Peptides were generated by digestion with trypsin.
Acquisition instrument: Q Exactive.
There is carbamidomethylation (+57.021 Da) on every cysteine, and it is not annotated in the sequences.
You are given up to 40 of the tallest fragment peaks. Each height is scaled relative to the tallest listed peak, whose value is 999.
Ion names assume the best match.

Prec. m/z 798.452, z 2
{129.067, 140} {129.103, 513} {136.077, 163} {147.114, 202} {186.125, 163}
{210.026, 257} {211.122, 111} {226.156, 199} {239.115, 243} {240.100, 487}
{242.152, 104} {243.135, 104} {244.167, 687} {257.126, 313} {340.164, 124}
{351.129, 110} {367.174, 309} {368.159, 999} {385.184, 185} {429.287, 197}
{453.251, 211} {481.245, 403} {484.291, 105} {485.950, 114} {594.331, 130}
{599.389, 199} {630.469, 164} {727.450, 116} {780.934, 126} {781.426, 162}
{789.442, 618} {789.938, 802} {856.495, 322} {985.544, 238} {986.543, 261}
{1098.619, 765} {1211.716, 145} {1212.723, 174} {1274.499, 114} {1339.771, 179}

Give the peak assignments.
y1 147.11, y2 244.17, y4 429.29, y6 599.39, y7 727.45, y8 856.50, y9 985.54, y10 1098.62, y11 1211.72, y12 1339.77, b2 257.13, b3 385.18, y1-H2O 129.10, y2-H2O 226.16, b2-H2O 239.12, b2-NH3 240.10, b3-H2O 367.17, b3-NH3 368.16, b4-NH3 481.25, b5-NH3 594.33, precursor-H2O++ 789.44, precursor-NH3++ 789.94, internal GK 186.13, internal QI 242.15, internal LE 243.14, y9 M+1 986.54, y11 M+1 1212.72

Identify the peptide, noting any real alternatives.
{"QQQILEEQGLGKPK": "99%"}

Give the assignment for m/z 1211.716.
Ion y11 is the peak at m/z 1211.716: the last 11 residues (ILEEQGLGKPK), charge 1+.

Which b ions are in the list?
b2 and b3.

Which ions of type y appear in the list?
y1, y2, y4, y6, y7, y8, y9, y10, y11 and y12.

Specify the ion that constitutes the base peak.
The identity of the m/z 368.159 peak is b3-NH3: the first 3 residues (QQQ), charge 1+ after loss of ammonia.